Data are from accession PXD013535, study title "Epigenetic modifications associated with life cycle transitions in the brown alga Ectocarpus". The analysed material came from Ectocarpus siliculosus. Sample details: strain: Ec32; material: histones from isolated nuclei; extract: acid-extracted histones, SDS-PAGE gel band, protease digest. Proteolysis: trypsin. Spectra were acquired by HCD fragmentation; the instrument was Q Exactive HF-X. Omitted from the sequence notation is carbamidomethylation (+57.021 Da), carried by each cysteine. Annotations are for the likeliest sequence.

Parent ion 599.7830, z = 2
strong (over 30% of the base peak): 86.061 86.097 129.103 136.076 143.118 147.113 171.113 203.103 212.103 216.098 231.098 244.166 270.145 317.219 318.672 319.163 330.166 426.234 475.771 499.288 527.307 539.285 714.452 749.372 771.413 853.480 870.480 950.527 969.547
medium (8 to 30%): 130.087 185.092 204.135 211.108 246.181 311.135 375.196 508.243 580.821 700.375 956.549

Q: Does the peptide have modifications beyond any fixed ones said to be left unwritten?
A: No, none.

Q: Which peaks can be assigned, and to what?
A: 147.113 [y(1) +K] | 204.135 [y(2) +G] | 319.163 [y(3) +D] | 749.372 [y(7)] | 216.098 [b(2) +TN] | 129.103 [y(1)-H2O] | 130.087 [y(1)-NH3] | 86.097 [imm L/I]

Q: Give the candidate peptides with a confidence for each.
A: TNSFTTIDDGK
Confidence: 0.99